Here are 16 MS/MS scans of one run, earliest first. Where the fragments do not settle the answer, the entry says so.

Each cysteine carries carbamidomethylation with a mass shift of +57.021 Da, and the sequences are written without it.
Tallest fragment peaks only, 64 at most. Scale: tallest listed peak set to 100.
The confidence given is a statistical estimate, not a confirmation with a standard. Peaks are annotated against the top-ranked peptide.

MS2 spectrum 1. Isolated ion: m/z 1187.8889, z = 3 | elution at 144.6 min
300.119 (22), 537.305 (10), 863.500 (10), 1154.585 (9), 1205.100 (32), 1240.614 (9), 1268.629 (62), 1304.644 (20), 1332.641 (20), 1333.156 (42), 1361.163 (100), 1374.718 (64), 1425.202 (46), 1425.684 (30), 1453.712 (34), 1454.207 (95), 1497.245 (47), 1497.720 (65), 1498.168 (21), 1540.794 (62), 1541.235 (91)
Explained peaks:
y31++ 1454.21
y33++ 1541.24
y32++ 1497.72
y27++ 1333.16
y23++ 1205.10
y30++ 1425.68
b3-H2O 300.12
y26++ 1304.64
y5 537.31
y24++ 1240.61
Best match: ESTYSSGGAGGAGATTSDASVTRDPEIGDIN[Deamidated]VGVAYK - speculative, 30%; none of these - fair, 70%

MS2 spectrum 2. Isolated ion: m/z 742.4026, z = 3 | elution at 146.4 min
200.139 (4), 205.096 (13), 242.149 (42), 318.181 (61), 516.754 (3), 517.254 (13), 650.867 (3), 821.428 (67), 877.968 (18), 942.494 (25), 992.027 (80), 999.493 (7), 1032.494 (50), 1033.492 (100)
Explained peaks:
y17++ 992.03
y14++ 821.43
b2 242.15
y16++ 942.49
y15++ 877.97
y11++ 650.87
Best match: IQVELPEDISDKDRQGILR via the M+1 peak - good, 90%
Elemental formula: C95H162N28O33
Cleavages seen: 5 of 18
From protein: Cofactor of beta-methylthiolation of ribosomal protein S12 (ycaO, Q88GU7)

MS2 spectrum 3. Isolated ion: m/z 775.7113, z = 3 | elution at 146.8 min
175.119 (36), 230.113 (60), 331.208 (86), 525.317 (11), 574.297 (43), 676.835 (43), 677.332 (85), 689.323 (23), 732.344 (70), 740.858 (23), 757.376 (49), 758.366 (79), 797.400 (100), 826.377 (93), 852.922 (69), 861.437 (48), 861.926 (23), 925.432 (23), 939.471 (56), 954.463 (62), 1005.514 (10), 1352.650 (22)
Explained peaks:
y14++ 797.40
y7 826.38
y3 331.21
b7 732.34
y15-NH3++ 852.92
y16++ 954.46
b3 230.11
y15++ 861.44
y12++ 676.84
y5 574.30
y1 175.12
y6 689.32
y8 925.43
y13++ 740.86
y12 1352.65
Best match: SAASTWQLQGEQLVHDQN[Deamidated]GVR - good, 95%
Elemental formula: C98H153N31O35
Cleavages seen: 12 of 20
From protein: Biotin carboxylase (mccA, Q88FM2)

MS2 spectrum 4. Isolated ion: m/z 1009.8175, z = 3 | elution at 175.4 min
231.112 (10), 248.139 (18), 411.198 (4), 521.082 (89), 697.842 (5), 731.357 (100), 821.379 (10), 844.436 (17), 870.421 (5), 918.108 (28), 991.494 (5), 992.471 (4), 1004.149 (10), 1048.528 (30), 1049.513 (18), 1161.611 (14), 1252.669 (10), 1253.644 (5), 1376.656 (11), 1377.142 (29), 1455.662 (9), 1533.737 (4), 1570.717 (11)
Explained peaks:
y25+++ 918.11
y19++ 1049.51
a2 248.14
y25++ 1376.66
y14 1570.72
parent-NH3+++ 1004.15
y15++ 821.38
y7 870.42
y18++ 992.47
Best match: QFPQGQMLNTLQAN[Deamidated]GELNATHIDQMAR - tentative, 45%; QFPQGQMLNTLQANGELN[Deamidated]ATHIDQMAR - speculative, 5%; none of these - tentative, 50%
Localization is not certain.

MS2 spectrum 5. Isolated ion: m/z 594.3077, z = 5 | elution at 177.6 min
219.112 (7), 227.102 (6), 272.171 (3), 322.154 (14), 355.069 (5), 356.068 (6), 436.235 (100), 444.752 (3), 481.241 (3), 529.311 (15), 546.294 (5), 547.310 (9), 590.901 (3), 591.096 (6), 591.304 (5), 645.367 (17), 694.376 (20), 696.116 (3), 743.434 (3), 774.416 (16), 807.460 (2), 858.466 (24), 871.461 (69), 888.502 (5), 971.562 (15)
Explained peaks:
y7++ 436.24
y7 871.46
y5 645.37
y6 774.42
a2 322.15
PE internal 227.10
y4 546.29
Best match: WYGQPHGAPELLKDAVYGLPEVNREK via the M+1 peak - tentative, 55%; none of these - tentative, 45%

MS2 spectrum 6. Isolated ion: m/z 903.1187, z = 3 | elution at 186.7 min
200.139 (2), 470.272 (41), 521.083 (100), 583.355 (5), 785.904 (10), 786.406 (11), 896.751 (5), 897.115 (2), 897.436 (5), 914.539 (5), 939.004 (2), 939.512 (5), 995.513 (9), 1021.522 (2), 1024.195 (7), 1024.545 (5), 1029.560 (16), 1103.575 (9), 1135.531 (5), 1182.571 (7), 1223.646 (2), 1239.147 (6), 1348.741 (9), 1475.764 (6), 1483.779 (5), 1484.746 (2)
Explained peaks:
y4 470.27
y9 1029.56
y14++ isotope 786.41
y14++ 785.90
y20++ 1182.57
y8 914.54
b9 1135.53
y13 1483.78
y5 583.36
y11 1223.65
Best match: KNVCYLEIDSPYGHDAFLIPTPR via the M+2 peak - good, 90%
Elemental formula: C123H185N31O36S
Cleavages seen: 8 of 22
From protein: Homoserine O-succinyltransferase (metXS, Q88CT3)

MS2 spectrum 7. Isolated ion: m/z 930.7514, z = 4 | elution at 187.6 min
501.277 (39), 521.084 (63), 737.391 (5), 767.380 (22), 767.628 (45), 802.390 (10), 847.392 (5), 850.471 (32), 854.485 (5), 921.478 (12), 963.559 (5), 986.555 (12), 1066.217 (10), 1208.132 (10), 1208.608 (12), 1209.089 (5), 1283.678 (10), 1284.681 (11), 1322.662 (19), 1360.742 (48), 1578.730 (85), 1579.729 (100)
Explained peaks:
b9 850.47
y22++ 1208.13
b10 963.56
b8 737.39
Best match: LHLASGSALLIDLNSNQELYSSHADRVVPIASVTK via the M+1 peak - speculative, 30%; LHLASGSALLIDLN[Deamidated]SNQELYSSHADRVVPIASVTK - speculative, 15%; LHLASGSALLIDLNSN[Deamidated]QELYSSHADRVVPIASVTK - speculative, 10%; none of these - tentative, 45%
Deamidation and a 13C precursor both add about 1 Da.

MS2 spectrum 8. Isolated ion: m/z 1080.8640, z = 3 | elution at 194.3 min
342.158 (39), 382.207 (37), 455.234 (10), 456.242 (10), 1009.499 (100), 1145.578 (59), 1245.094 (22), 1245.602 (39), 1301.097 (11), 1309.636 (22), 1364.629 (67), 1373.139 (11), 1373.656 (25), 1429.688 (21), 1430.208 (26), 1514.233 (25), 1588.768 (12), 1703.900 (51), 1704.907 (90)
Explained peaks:
y23-NH3++ 1364.63
y21++ isotope 1245.60
b4 382.21
y21++ 1245.09
y24++ 1429.69
y13 1588.77
b23-H2O++ 1301.10
y23++ 1373.14
Best match: VNPAIQQTVTFEHADGWKYGDNFIFVDK via the M+1 peak - tentative, 60%; none of these - tentative, 40%

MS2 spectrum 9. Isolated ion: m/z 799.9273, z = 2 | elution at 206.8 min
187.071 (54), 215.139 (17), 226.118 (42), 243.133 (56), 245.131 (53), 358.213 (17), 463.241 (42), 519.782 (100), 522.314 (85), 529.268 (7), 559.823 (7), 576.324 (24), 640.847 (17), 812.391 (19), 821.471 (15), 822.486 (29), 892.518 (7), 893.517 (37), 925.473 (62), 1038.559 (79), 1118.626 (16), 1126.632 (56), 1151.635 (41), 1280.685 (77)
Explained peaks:
b10++ 519.78
b10 1038.56
b12 1280.69
b9 925.47
EI internal 243.13
y2-H2O 187.07
b9++ 463.24
b11 1151.64
b11++ 576.32
b8 812.39
b12++ 640.85
EI-CO internal 215.14
b5 529.27
Best match: GDRVTPGEILIEIEG via the M+1 peak - good, 90%
Elemental formula: C69H116N18O25
Cleavages seen: 6 of 14
From protein: Pyruvate carboxylase subunit B (pycB, Q88C37)

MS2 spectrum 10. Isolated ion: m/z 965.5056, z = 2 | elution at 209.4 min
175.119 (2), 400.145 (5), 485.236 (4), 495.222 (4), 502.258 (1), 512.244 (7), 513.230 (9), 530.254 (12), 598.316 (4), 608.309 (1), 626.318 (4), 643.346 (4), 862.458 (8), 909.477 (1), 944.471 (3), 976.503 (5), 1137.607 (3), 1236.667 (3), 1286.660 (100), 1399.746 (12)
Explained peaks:
y11 1286.66
y12 1399.75
b6 530.25
b6-NH3 513.23
y7 862.46
b6-H2O 512.24
b5-NH3 400.15
y8 976.50
b7 643.35
b7-NH3 626.32
y1 175.12
a6 502.26
Best match: SSGANLLPNVNPAFSWVR via the M+1 peak - good, 90%
Elemental formula: C87H133N25O25
Cleavages seen: 5 of 17
From protein: Efflux pump (PP_0178, Q88RF2)

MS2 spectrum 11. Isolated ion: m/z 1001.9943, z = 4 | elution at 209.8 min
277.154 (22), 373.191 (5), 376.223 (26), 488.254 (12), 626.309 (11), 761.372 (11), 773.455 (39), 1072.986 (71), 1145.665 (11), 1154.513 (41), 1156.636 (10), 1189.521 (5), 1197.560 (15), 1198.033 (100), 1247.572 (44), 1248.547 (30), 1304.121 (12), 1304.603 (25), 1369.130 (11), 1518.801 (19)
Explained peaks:
y21++ 1198.03
y19++ 1072.99
y22++ 1247.57
y20++ 1154.51
b7 773.46
b3 376.22
b2 277.15
y23++ 1304.12
y4 488.25
y6 761.37
b11 1156.64
y21-NH3++ 1189.52
Best match: YLVLQGVSPAQLELVSYGEERPVATGN[Deamidated]DEQSWAQNR - speculative, 25%; YLVLQGVSPAQLELVSYGEERPVATGNDEQ[Deamidated]SWAQNR - speculative, 15%; none of these - tentative, 60%
Localization is not certain.

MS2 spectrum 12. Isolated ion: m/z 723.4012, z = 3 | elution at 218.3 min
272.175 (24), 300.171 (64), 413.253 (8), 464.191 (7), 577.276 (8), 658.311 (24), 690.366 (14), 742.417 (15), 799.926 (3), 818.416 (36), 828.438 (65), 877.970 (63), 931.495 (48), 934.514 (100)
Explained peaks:
y17++ 934.51
y15++ 828.44
b2 300.17
y16++ 877.97
b17-H2O++ 931.50
a2 272.18
y13++ 742.42
b3 413.25
y14++ 799.93
Best match: LWLVGDLVNRGPESLETLR via the M+1 peak - good, 90%
Elemental formula: C97H159N27O29
Cleavages seen: 5 of 18
From protein: Bis(5'-nucleosyl)-tetraphosphatase, symmetrical (apaH, Q88QT8)

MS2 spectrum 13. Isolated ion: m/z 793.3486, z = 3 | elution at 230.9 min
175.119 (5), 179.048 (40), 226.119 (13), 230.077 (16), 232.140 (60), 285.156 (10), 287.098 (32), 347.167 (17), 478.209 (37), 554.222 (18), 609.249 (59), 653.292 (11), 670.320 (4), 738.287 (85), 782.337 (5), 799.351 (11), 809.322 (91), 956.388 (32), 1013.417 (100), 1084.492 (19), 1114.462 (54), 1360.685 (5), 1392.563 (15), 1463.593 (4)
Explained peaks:
y2 232.14
y4 478.21
b3 287.10
b11 1084.49
b6-NH3 554.22
y3 347.17
b2 230.08
b7-NH3 653.29
b8 799.35
VNA internal 285.16
y1 175.12
b8-NH3 782.34
b7 670.32
Best match: DNGVNAVEVADYTGFAEM[Oxidation]MDGR via the M+1 peak - good, 85%; none of these - speculative, 15%
Elemental formula: C98H149N27O38S2
Cleavages seen: 9 of 21
From protein: Bifunctional purine biosynthesis protein PurH (purH, Q88DK3)

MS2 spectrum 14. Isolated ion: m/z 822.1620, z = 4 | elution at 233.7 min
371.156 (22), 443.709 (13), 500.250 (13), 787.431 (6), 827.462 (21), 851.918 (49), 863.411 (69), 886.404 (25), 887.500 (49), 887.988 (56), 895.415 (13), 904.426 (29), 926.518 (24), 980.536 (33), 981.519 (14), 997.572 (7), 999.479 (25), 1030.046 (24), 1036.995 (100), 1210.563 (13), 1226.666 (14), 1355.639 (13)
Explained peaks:
y18++ 1037.00
y7 863.41
y14++ 851.92
b10 886.40
b11 999.48
PSAD internal 371.16
y11 1355.64
Best match: QAMAAGGIDALLVPSADPHLSEYLPGYWQGR via the M+2 peak - tentative, 60%; none of these - tentative, 40%

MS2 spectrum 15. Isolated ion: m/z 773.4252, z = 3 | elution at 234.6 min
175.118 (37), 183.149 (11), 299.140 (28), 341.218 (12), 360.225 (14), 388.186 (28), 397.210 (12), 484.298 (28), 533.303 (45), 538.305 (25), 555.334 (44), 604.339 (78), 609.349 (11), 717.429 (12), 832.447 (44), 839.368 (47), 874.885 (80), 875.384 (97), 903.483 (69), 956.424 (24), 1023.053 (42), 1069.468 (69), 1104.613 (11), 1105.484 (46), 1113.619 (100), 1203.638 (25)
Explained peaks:
y11 1113.62
y6 604.34
y9 903.48
y5 533.30
y8 832.45
y21++ 1023.05
y1 175.12
b13 1203.64
y7 717.43
PLAD internal 397.21
Best match: SAIGGFGGSLKDLPLADLASAVTR via the M+2 peak - fair, 80%; SAIGGFGGSLKDLPLADLASAISR via the M+2 peak - speculative, 10%
More than one peptide fits the precursor and some of the fragments.

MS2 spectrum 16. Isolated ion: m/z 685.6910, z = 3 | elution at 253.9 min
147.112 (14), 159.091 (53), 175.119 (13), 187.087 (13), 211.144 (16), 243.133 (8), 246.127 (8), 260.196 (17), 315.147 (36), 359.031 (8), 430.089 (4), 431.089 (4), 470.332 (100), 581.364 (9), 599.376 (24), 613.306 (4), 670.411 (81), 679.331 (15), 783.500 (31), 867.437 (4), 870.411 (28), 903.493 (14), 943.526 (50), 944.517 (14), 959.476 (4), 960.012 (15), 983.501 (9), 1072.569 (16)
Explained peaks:
y4 470.33
y6 670.41
imm. W 159.09
y8 943.53
b3 315.15
y7 783.50
b8 870.41
y5 599.38
y2 260.20
y9 1072.57
PL internal 211.14
y1 147.11
b9 983.50
LE internal 243.13
b6 613.31
Best match: AGWINAEQLECLAQ[Deamidated]PLLK - firm, 99%
Elemental formula: C92H147N23O28S
Cleavages seen: 11 of 17
From protein: Glucose-1-phosphate thymidylyltransferase (rfbA, Q88LZ3)

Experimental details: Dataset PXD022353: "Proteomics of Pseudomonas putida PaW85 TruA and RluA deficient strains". The sample analysed here came from Pseudomonas putida KT2440. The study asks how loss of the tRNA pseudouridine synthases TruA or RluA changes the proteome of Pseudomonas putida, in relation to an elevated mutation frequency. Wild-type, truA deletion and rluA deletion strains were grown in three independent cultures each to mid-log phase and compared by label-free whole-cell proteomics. Conditions of this sample: strain: PaW85 (KT2440 isogenic); material: whole cells; genotype: truA deletion; medium: M9 glucose + casamino acids; time: mid-log phase. Proteolytic enzyme: trypsin. These spectra were measured on LTQ Orbitrap XL.